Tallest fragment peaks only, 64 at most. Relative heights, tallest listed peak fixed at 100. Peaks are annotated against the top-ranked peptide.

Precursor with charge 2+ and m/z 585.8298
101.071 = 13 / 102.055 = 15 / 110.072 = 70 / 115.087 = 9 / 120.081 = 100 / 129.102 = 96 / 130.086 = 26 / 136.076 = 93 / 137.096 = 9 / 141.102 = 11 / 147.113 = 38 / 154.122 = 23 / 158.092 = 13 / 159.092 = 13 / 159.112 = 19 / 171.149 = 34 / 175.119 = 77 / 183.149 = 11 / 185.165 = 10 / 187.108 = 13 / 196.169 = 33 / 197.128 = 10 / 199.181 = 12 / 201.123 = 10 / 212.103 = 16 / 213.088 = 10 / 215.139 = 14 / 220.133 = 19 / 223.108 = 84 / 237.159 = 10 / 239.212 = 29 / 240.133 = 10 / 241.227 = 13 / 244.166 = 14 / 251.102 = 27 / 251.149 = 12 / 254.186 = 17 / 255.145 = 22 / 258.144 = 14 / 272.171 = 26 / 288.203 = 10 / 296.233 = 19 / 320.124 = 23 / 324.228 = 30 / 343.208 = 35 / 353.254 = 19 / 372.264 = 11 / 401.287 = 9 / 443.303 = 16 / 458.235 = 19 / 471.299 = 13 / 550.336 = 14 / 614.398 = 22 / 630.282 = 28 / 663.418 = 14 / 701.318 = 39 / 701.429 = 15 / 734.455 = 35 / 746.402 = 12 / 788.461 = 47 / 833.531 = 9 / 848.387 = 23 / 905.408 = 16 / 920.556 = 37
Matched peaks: 175.12 is y1 +R, 550.34 is y4 +YLV, 663.42 is y5 +L, 734.46 is y6 +A, 833.53 is y7 +V, 920.56 is y8 +S, 251.10 is b2 +SY, 158.09 is y1-17, 320.12 is b3-18, 223.11 is a2, 240.13 is internal SVA-18, 258.14 is internal SVA, 136.08 is Imm-Y
Likeliest peptide: SYSVALYLVR
Conf.: 99%
PTMs: none; Molecular formula: C55H87N13O15; Calculated monoisotopic mass: 1169.6445 Da; Protein match: E3 SUMO-protein ligase PIAS4 (PIAS4, Q8N2W9); Protein positions: 268-277; Organism: Homo sapiens; Measured neutral mass: 1169.645 Da; Order not shown by the fragments: S1-Y2, Y7-V9

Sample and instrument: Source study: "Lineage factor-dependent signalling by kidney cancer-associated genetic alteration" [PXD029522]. The sample was prepared from Homo sapiens. Digestion: trypsin. For these measurements the instrument was Q Exactive and fragmentation was done by HCD.